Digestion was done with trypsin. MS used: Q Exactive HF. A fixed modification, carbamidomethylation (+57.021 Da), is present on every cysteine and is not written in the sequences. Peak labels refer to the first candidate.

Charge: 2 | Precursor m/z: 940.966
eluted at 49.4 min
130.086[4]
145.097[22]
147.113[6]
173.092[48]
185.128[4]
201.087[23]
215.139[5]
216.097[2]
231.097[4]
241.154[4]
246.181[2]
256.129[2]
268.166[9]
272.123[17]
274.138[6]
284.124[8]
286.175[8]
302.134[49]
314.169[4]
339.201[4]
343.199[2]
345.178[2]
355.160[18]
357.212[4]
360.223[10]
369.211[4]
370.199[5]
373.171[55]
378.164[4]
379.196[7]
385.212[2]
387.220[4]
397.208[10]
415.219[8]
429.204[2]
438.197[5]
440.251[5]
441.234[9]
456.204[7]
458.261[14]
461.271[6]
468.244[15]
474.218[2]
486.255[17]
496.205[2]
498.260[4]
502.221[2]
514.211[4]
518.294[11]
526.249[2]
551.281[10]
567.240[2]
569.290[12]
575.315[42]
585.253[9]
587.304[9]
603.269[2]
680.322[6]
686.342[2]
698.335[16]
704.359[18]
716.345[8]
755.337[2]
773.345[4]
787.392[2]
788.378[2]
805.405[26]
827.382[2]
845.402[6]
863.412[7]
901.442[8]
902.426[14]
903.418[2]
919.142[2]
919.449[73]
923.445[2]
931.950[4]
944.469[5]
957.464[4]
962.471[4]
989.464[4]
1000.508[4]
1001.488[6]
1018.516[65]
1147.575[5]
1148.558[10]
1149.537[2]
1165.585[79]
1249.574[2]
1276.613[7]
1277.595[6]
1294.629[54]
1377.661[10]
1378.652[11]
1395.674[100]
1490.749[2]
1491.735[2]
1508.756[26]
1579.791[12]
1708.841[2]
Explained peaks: 147.113 is y1; 246.181 is y2; 360.223 is y3; 461.271 is y4; 518.294 is y5; 575.315 is y6; 704.359 is y7; 805.405 is y8; 919.449 is y9; 1018.516 is y10; 1165.585 is y11; 1294.629 is y12; 587.304 is b6; 716.345 is b7; 863.412 is b8; 130.086 is y1-17; 343.199 is y3-17; 686.342 is y7-18; 787.392 is y8-18; 788.378 is y8-17; 901.442 is y9-18; 902.426 is y9-17; 1000.508 is y10-18; 1001.488 is y10-17; 1147.575 is y11-18; 1148.558 is y11-17; 1276.613 is y12-18; 1277.595 is y12-17; 498.260 is b5-18; 569.290 is b6-18; 698.335 is b7-18; 845.402 is b8-18; 944.469 is b9-18; 173.092 is AE-28 internal; 185.128 is LA internal; 201.087 is AE internal; 216.097 is NT internal; 231.097 is TE internal; 284.124 is VDS-18 internal; 302.134 is VDS internal; 314.169 is LAE internal; 415.219 is VDSL internal
What it could be:
#1 TVDSLAEFVNTEGGTNVK - 95%
Chemical formula: C80H129N21O31
Calculated mass: 1879.9163 Da
Explained intensity: 57%
Cleavages seen: 12 of 17
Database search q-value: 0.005
Precursor neutral mass: 1879.917 Da
Order not shown by the fragments: T1-A6